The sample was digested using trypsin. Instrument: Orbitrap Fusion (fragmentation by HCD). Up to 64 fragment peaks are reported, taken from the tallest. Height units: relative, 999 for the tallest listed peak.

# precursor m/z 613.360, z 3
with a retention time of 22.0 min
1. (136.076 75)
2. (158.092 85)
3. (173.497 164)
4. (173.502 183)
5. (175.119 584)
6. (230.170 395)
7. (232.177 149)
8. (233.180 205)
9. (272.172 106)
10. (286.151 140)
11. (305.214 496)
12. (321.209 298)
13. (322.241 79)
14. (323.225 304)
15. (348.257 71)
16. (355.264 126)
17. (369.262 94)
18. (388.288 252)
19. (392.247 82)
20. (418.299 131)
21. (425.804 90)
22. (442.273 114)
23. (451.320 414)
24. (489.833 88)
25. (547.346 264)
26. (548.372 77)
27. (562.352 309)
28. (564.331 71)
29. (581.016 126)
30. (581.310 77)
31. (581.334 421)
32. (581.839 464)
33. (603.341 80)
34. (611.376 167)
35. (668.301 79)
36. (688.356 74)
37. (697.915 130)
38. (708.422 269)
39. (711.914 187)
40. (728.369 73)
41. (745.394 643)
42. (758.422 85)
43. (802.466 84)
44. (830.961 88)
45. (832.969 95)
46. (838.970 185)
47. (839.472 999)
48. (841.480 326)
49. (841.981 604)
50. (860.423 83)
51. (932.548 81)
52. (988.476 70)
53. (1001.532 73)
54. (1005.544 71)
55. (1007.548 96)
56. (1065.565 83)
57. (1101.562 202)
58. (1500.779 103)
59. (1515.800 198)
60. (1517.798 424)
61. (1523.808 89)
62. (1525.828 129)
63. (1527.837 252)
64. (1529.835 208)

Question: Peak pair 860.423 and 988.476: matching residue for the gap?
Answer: gap=128.053; residue=glutamine (Q); residue mass=128.059

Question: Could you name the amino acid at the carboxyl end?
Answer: R = arginine.

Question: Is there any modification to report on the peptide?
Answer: Yep: a TMTpro tag on the N-terminus and a TMTpro tag on K1.

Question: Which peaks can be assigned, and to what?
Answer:
175.119	y1
745.394	y6
860.423	y7
988.476	y8
1101.562	y9
369.262	b1++
425.804	b2++
489.833	b3++
547.346	b4++
611.376	b5++
711.914	b7++
158.092	y1-NH3
286.151	y2-NH3
728.369	y6-NH3
305.214	whole tag

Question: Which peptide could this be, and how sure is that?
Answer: [+304.2071]-K[+304.2071]LQDQSNIQR
Certainty: 99%

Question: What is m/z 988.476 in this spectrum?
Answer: The peak at m/z 988.476 comes from y8, that is, the last 8 residues (QDQSNIQR), charge 1+.

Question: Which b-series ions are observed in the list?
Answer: b1, b2, b3, b4, b5 and b7.

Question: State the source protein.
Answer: Alpha-1-macroglobulin (A1m, Q63041), residues 1422 to 1431 (not unique: other genes encoding it, 1).